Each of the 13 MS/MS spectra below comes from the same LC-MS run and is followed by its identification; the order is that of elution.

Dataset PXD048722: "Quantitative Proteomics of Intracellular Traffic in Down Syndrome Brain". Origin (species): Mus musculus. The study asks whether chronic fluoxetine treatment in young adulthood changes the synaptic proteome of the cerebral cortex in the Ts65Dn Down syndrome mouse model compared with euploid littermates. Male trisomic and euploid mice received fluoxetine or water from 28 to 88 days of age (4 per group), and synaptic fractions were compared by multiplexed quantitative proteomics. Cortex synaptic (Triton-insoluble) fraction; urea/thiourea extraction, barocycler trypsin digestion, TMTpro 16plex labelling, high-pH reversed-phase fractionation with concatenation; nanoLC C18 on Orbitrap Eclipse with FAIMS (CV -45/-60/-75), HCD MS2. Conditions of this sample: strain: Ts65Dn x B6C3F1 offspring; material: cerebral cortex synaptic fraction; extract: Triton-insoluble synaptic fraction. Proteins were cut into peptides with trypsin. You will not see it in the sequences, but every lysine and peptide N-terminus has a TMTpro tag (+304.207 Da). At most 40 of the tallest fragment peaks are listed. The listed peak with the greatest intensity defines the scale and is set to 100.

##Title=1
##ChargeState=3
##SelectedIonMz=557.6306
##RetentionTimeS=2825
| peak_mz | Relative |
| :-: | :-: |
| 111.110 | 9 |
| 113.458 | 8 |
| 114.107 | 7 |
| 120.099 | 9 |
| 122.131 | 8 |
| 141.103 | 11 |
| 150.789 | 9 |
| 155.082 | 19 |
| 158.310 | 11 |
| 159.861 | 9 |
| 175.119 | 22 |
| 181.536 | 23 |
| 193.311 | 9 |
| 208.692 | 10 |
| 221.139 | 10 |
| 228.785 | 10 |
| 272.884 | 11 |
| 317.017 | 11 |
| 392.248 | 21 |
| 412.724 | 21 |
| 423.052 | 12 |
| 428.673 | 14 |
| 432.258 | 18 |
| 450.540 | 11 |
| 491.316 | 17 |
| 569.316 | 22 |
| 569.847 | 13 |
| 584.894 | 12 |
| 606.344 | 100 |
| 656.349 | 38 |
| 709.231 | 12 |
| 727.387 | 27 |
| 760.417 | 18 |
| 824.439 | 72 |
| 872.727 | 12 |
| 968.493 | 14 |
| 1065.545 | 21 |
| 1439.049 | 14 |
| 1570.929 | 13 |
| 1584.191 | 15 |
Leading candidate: SVDPGSPASHSGLR (confidence 99%)
PTMs: only the fixed ones; Observed mass: 1669.870 Da; Stretches of unproven order: S11-L13
Fragment assignments: 175.119 y1 | 432.258 y4 | 569.316 y5 | 656.349 y6 | 727.387 y7 | 824.439 y8 | 412.724 y8 2+ | 968.493 y10 | 1065.545 y11 | 392.248 b1 | 491.316 b2 | 606.344 b3 | 760.417 b5 | 155.082 int. PG

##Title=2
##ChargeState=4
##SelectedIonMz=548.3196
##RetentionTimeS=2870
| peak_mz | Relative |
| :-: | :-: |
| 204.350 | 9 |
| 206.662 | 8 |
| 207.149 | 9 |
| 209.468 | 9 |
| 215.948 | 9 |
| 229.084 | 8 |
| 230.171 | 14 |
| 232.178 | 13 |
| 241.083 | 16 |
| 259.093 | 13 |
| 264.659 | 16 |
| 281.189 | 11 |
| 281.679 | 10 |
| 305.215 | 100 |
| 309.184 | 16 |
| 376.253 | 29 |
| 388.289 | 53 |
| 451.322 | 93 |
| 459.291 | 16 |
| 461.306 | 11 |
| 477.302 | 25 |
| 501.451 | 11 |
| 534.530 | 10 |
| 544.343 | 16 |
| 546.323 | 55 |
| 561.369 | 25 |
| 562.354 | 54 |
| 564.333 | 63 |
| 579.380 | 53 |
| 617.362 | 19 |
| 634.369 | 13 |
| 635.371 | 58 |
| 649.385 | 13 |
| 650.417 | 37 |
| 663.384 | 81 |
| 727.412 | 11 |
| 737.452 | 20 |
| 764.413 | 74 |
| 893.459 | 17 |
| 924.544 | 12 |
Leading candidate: ATSAEEKQSAQK (confidence 99%)
PTMs: only the fixed ones; Observed mass: 2189.249 Da; Stretches of unproven order: none
Fragment assignments: 451.322 y1 | 579.380 y2 | 650.417 y3 | 737.452 y4 | 376.253 b1 | 477.302 b2 | 564.333 b3 | 635.371 b4 | 764.413 b5 | 893.459 b6 | 663.384 b7 2+ | 727.412 b8 2+ | 561.369 y2-H2O | 562.354 y2-NH3 | 281.679 y2-NH3 2+ | 459.291 b2-H2O | 546.323 b3-H2O | 617.362 b4-H2O | 241.083 int. EE-H2O | 259.093 int. EE | 305.215 tag ion

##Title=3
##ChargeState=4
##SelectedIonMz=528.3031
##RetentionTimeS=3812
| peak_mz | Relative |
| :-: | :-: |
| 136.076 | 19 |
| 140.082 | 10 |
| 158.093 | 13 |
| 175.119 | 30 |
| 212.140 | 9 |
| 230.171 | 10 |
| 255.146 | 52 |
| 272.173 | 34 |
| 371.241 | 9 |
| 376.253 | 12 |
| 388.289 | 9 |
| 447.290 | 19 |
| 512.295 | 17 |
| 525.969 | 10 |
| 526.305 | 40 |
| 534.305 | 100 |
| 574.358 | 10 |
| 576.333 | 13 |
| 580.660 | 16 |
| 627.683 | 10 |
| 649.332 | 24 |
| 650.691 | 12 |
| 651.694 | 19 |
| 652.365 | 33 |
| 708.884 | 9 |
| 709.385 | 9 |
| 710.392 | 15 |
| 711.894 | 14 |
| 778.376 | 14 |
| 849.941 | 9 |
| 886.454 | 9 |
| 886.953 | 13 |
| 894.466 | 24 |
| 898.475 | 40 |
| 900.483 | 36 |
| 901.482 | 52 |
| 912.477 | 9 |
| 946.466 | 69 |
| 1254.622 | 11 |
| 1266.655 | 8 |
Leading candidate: AAEKRPAEDYVPR (confidence 99%)
PTMs: only the fixed ones; Observed mass: 2109.183 Da; Stretches of unproven order: K4-R5, P6-A7
Fragment assignments: 175.119 y1 | 272.173 y2 | 371.241 y3 | 534.305 y4 | 649.332 y5 | 778.376 y6 | 946.466 y8 | 512.295 y10 3+ | 376.253 b1 | 447.290 b2 | 576.333 b3 | 526.305 b9 3+ | 580.660 b10 3+ | 158.093 y1-NH3 | 255.146 y2-NH3 | 574.358 b5-NH3 2+ | 136.076 Y immonium

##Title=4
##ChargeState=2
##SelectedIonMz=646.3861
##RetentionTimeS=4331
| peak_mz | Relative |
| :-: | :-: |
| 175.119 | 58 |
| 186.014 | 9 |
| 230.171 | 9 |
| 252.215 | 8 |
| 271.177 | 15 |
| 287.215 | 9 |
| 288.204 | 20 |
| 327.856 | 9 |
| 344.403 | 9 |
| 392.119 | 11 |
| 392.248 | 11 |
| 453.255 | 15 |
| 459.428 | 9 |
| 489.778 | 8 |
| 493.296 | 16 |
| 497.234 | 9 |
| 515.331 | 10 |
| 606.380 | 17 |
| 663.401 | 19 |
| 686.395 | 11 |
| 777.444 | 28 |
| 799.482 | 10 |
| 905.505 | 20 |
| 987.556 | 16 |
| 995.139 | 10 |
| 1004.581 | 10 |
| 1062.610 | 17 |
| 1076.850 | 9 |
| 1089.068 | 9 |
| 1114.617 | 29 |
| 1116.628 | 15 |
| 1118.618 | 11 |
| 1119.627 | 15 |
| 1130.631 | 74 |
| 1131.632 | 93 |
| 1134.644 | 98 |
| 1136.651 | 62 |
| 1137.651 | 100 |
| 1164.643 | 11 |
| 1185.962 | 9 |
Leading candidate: STIGNQVIR (confidence 99%)
PTMs: only the fixed ones; Observed mass: 1290.758 Da; Stretches of unproven order: none
Fragment assignments: 175.119 y1 | 288.204 y2 | 515.331 y4 | 686.395 y6 | 799.482 y7 | 392.248 b1 | 493.296 b2 | 606.380 b3 | 663.401 b4 | 777.444 b5 | 905.505 b6 | 1004.581 b7 | 271.177 y2-NH3

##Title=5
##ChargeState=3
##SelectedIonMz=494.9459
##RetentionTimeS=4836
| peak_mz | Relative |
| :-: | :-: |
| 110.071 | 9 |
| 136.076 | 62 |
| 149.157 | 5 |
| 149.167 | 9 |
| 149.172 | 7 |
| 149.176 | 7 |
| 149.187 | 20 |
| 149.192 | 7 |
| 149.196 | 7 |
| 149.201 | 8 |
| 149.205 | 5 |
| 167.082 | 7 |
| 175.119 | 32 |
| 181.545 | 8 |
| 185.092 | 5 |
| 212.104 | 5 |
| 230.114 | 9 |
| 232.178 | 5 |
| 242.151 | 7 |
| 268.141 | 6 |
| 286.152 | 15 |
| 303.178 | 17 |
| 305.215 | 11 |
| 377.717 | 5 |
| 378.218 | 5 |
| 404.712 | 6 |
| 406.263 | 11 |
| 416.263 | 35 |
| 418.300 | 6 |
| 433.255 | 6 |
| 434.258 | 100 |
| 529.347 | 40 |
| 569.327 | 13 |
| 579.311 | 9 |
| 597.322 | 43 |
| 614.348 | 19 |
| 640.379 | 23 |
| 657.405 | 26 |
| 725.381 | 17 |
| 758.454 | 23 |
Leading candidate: EYQTQLIQR (confidence 99%)
PTMs: only the fixed ones; Observed mass: 1481.816 Da; Stretches of unproven order: none
Fragment assignments: 175.119 y1 | 303.178 y2 | 416.263 y3 | 529.347 y4 | 657.405 y5 | 758.454 y6 | 434.258 b1 | 597.322 b2 | 725.381 b3 | 286.152 y2-NH3 | 640.379 y5-NH3 | 579.311 b2-H2O | 406.263 a1 | 569.327 a2 | 212.104 int. QT-H2O | 230.114 int. QT | 242.151 int. QL | 136.076 Y immonium | 305.215 tag ion

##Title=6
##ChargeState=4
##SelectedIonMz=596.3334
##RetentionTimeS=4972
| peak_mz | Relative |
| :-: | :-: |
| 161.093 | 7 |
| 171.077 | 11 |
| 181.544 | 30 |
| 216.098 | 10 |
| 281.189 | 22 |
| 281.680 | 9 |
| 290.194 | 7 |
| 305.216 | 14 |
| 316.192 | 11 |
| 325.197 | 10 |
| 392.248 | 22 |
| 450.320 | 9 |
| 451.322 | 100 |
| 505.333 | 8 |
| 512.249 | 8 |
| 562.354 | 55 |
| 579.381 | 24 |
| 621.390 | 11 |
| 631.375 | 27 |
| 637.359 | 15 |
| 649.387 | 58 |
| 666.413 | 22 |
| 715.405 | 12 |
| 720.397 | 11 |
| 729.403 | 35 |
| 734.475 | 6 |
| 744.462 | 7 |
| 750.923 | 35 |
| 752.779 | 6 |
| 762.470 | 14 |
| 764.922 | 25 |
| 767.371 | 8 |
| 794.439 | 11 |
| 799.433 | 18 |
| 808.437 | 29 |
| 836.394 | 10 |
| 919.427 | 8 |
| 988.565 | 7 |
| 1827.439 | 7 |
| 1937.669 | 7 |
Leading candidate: SIGSLPEREPSASTSQK (confidence 99%)
PTMs: only the fixed ones; Observed mass: 2381.304 Da; Stretches of unproven order: P6-E7, R8-E9, P10-S11
Fragment assignments: 451.322 y1 | 579.381 y2 | 290.194 y2 2+ | 666.413 y3 | 392.248 b1 | 505.333 b2 | 562.354 b3 | 649.387 b4 | 762.470 b5 | 988.565 b7 | 637.359 b9 2+ | 729.403 b11 2+ | 764.922 b12 2+ | 808.437 b13 2+ | 281.680 y2-NH3 2+ | 325.197 y3-NH3 2+ | 631.375 b4-H2O | 744.462 b5-H2O | 720.397 b11-H2O 2+ | 799.433 b13-H2O 2+ | 621.390 a4 | 734.475 a5 | 216.098 int. SQ | 512.249 int. PERE | 305.216 tag ion

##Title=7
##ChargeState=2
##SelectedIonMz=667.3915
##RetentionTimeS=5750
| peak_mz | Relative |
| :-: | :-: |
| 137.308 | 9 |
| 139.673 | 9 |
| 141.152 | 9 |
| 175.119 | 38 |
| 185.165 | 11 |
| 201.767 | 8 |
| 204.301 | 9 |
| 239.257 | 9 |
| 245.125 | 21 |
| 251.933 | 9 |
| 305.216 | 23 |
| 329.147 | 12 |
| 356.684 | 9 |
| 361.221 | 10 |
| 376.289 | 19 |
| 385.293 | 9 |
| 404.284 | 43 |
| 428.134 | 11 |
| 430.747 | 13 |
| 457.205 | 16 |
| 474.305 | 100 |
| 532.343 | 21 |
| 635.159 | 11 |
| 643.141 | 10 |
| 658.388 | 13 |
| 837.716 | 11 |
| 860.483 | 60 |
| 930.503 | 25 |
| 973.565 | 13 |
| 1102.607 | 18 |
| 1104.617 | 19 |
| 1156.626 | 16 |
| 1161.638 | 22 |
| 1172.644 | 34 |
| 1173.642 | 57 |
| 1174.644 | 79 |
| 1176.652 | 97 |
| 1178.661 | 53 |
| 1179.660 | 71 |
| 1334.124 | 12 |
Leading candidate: VQVNDIVSR (confidence 98%)
PTMs: only the fixed ones; Observed mass: 1332.768 Da; Stretches of unproven order: V3-D5, V7-S8
Fragment assignments: 175.119 y1 | 361.221 y3 | 474.305 y4 | 930.503 y8 | 404.284 b1 | 532.343 b2 | 860.483 b5 | 973.565 b6 | 245.125 y2-NH3 | 376.289 a1 | 658.388 precursor-H2O 2+ | 329.147 int. VND | 457.205 int. QVND | 305.216 tag ion

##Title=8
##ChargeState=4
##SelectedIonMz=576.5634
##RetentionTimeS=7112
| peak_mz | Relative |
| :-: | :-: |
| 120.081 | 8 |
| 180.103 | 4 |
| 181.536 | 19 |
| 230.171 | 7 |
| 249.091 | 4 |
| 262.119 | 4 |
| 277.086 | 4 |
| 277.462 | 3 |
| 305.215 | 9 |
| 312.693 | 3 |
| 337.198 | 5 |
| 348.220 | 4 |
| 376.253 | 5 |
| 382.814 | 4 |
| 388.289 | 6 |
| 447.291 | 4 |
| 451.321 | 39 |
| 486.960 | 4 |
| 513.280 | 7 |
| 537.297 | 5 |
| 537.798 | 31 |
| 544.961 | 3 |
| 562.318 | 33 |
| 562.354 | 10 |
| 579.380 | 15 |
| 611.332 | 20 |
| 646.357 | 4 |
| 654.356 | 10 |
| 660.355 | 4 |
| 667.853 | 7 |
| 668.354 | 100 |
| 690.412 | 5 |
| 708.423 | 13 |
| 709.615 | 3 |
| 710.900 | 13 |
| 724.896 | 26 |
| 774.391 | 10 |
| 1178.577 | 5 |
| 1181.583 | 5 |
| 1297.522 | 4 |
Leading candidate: AADLRQDFNLM[Oxidation]EQK (confidence 99%)
PTMs: oxidation on M11; Observed mass: 2302.224 Da; Stretches of unproven order: L4-D7
Fragment assignments: 451.321 y1 | 579.380 y2 | 708.423 y3 | 376.253 b1 | 447.291 b2 | 562.318 b3 | 537.798 b7 2+ | 611.332 b8 2+ | 668.354 b9 2+ | 724.896 b10 2+ | 562.354 y2-NH3 | 690.412 y3-H2O | 249.091 int. M[Oxidation]E-CO | 262.119 int. FN | 277.086 int. M[Oxidation]E | 513.280 int. DLRQ | 120.081 F immonium | 305.215 tag ion

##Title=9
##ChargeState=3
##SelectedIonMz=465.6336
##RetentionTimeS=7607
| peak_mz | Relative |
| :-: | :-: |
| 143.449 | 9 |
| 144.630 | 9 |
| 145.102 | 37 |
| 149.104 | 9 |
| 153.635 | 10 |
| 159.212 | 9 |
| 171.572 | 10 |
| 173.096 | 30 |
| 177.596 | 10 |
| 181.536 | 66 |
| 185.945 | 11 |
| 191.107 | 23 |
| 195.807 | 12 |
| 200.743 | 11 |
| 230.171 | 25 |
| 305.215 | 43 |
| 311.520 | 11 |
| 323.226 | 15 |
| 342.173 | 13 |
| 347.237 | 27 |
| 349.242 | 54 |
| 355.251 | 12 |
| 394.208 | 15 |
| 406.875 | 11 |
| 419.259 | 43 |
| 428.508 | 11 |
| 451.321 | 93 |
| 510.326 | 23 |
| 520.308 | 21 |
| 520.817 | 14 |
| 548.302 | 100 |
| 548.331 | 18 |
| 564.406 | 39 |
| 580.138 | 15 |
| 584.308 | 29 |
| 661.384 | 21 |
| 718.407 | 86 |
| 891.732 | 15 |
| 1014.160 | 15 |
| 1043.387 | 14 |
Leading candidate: NEIGILK (confidence 98%)
PTMs: only the fixed ones; Observed mass: 1393.879 Da; Stretches of unproven order: none
Fragment assignments: 451.321 y1 | 564.406 y2 | 419.259 b1 | 548.302 b2 | 661.384 b3 | 718.407 b4 | 520.308 a2 | 305.215 tag ion

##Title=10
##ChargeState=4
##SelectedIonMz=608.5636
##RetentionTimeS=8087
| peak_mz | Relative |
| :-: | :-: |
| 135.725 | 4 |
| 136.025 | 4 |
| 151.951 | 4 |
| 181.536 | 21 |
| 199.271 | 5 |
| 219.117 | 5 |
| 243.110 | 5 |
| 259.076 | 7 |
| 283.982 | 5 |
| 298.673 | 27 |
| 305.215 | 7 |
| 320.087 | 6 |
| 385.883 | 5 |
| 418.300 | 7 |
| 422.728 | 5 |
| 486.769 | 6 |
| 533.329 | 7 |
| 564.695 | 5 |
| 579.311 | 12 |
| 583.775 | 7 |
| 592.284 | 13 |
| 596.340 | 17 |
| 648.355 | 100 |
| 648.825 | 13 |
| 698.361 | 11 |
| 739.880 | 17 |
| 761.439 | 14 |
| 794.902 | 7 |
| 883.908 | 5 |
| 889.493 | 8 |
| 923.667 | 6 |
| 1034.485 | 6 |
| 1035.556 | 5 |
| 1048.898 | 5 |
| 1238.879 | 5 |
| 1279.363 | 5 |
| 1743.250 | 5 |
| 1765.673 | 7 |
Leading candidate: IDDLQM[Oxidation]VLNQTEDHRQR (confidence 99%)
PTMs: oxidation on M6; Observed mass: 2430.225 Da; Stretches of unproven order: N9-D13, H14-R17
Fragment assignments: 596.340 y4 | 298.673 y4 2+ | 592.284 y9 2+ | 648.825 y10 2+ | 698.361 y11 2+ | 418.300 b1 | 533.329 b2 | 648.355 b3 | 761.439 b4 | 889.493 b5 | 579.311 y4-NH3 | 583.775 y9-NH3 2+ | 243.110 int. NQ | 305.215 tag ion

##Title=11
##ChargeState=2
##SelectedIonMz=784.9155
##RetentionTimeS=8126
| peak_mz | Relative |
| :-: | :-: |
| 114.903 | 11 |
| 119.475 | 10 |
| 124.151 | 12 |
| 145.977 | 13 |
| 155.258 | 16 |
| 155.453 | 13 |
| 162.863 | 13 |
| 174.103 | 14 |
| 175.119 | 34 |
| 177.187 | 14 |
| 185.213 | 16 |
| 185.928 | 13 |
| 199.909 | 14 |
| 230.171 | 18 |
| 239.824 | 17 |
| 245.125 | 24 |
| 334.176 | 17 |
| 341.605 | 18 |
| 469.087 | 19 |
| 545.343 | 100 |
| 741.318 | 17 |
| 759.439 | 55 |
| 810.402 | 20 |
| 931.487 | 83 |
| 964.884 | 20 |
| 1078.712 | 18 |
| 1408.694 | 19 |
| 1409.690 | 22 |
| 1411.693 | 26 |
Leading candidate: FADGDVDAVLSR (confidence 90%)
PTMs: only the fixed ones; Observed mass: 1567.816 Da; Stretches of unproven order: F1-D3, G4-D5, V6-D7, A8-S11
Fragment assignments: 175.119 y1 | 545.343 y5 | 759.439 y7 | 931.487 y9 | 810.402 b5 | 245.125 y2-NH3

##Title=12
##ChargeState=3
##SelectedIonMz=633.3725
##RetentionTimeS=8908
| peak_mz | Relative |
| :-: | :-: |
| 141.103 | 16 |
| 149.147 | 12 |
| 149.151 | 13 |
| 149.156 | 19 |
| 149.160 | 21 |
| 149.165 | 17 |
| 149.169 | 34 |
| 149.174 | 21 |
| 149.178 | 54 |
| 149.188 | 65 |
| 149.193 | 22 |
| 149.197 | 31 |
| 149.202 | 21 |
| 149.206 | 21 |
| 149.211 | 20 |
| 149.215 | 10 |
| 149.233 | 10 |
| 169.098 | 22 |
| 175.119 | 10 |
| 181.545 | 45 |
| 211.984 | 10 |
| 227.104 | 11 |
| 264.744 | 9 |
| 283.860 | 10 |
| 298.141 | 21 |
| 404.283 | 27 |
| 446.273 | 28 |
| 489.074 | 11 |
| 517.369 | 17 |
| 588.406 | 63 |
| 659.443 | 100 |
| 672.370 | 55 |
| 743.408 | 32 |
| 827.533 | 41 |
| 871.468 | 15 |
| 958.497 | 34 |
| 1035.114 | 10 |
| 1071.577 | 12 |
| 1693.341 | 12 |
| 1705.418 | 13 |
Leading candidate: VLAAPAISQAPEALSR (confidence 99%)
PTMs: only the fixed ones; Observed mass: 1897.096 Da; Stretches of unproven order: P5-A6, P11-E12, A13-S15
Fragment assignments: 175.119 y1 | 446.273 y4 | 672.370 y6 | 743.408 y7 | 871.468 y8 | 958.497 y9 | 1071.577 y10 | 404.283 b1 | 517.369 b2 | 588.406 b3 | 659.443 b4 | 827.533 b6 | 141.103 int. AP-CO | 169.098 int. AP | 227.104 int. PE | 298.141 int. APE

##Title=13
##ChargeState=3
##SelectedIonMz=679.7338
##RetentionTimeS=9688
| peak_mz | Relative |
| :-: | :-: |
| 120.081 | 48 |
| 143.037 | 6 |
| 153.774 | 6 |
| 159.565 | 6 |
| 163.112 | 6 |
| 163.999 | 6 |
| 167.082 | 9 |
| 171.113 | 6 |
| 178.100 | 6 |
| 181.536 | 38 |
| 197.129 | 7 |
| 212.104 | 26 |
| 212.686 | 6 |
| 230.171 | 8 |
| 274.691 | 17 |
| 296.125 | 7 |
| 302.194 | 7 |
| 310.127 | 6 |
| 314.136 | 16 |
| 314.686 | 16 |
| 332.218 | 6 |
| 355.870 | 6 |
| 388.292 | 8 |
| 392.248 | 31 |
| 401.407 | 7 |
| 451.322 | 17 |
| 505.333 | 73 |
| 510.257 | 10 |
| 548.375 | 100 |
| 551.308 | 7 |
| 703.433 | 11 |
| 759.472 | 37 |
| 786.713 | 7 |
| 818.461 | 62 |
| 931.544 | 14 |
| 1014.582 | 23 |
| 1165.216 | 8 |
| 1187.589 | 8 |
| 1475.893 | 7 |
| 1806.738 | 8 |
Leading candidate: SLPTDLTFVPNPK (confidence 99%)
PTMs: only the fixed ones; Observed mass: 2036.180 Da; Stretches of unproven order: P3-T4, T7-V9, P10-N11
Fragment assignments: 451.322 y1 | 548.375 y2 | 274.691 y2 2+ | 759.472 y4 | 392.248 b1 | 505.333 b2 | 703.433 b4 | 818.461 b5 | 931.544 b6 | 1014.582 b7-H2O | 197.129 int. VP | 212.104 int. PN | 296.125 int. PTD-H2O | 314.136 int. PTD | 120.081 F immonium